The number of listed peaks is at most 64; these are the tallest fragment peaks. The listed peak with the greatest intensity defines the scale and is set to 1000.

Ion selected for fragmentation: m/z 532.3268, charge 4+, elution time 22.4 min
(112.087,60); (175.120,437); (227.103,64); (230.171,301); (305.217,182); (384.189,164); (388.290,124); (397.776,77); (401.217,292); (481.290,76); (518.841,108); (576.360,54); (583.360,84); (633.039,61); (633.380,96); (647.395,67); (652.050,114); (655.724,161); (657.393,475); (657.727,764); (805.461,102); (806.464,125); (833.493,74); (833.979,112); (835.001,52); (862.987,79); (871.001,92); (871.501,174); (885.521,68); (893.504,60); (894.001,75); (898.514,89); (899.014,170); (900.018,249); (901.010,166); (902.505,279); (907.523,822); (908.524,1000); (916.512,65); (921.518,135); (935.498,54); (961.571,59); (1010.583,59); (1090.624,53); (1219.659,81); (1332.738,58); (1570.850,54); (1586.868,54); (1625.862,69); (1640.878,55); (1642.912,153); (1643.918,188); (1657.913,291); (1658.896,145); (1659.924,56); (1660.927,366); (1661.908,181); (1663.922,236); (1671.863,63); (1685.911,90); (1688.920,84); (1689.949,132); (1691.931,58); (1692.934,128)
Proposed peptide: [TMTpro]-GK[TMTpro]LEEQK[TMTpro]PER
Reliability: very likely, 90%
Other possibilities: none
PTMs: a TMTpro tag on the N-terminus, a TMTpro tag on K2 and a TMTpro tag on K7 | Error: +4.9 ppm | Cleavages seen: 7 of 9 | Protein's organism: Mus musculus | Measured neutral mass: 2125.278 Da | Residues whose order the peaks leave open: G1-K2, P8-E9
Peaks accounted for:
(112.087,60) R-NH3 immonium; (175.120,437) y1; (227.103,64) n/a; (230.171,301) n/a; (305.217,182) intact tag; (384.189,164) y3-NH3; (388.290,124) n/a; (397.776,77) b2++; (401.217,292) y3; (481.290,76) y5++; (518.841,108) b4++; (576.360,54) n/a; (583.360,84) b5++; (633.039,61) n/a; (633.380,96) n/a; (647.395,67) b6++; (652.050,114) n/a; (655.724,161) n/a; (657.393,475) n/a; (657.727,764) n/a; (805.461,102) n/a; (806.464,125) n/a; (833.493,74) n/a; (833.979,112) n/a; (835.001,52) n/a; (862.987,79) n/a; (871.001,92) n/a; (871.501,174) n/a; (885.521,68) n/a; (893.504,60) n/a; (894.001,75) n/a; (898.514,89) n/a; (899.014,170) n/a; (900.018,249) n/a; (901.010,166) n/a; (902.505,279) n/a; (907.523,822) n/a; (908.524,1000) n/a; (916.512,65) n/a; (921.518,135) n/a; (935.498,54) n/a; (961.571,59) y5; (1010.583,59) n/a; (1090.624,53) y6; (1219.659,81) y7; (1332.738,58) y8; (1570.850,54) n/a; (1586.868,54) n/a; (1625.862,69) n/a; (1640.878,55) n/a; (1642.912,153) n/a; (1643.918,188) n/a; (1657.913,291) n/a; (1658.896,145) n/a; (1659.924,56) n/a; (1660.927,366) n/a; (1661.908,181) n/a; (1663.922,236) n/a; (1671.863,63) n/a; (1685.911,90) n/a; (1688.920,84) n/a; (1689.949,132) n/a; (1691.931,58) n/a; (1692.934,128) n/a

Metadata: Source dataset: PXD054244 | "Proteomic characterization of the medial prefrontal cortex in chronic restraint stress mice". The sample under study is from Mus musculus. Experimental condition: material: medial prefrontal cortex. Peptides were generated by digestion with trypsin. Spectra from Orbitrap Fusion Lumos.